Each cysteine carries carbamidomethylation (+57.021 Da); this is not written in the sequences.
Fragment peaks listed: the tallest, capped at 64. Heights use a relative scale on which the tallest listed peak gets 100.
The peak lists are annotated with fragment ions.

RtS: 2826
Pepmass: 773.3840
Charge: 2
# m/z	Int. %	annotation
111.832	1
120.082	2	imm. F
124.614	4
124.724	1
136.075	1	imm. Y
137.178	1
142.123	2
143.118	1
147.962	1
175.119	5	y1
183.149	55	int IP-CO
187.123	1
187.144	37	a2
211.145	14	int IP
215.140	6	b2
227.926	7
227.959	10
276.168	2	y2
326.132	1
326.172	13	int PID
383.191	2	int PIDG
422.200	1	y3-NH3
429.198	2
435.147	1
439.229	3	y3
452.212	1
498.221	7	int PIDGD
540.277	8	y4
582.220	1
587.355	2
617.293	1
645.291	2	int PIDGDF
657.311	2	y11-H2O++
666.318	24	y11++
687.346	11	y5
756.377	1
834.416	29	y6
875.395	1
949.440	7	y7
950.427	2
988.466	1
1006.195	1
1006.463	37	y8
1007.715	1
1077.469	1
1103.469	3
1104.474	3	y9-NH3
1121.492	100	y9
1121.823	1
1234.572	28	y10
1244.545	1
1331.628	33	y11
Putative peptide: TIPIDGDFFTYTR
Match confidence: 0.99
Alternatives: none close
Formula: C72H104N16O22
Theoretical neutral mass: 1544.7511 Da
Precursor mass error: +1.5 ppm
Intensity explained: 89%
Cleavages seen: 11 of 12
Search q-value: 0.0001
Observed mass: 1544.753 Da

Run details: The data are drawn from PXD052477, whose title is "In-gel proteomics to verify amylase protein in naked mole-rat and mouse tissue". Organisms in this study: Mus musculus and Heterocephalus glaber. Conditions of this sample: extract: in-gel tryptic digest. Digested with trypsin. The spectra come from Orbitrap Exploris 480, and fragmentation was by HCD.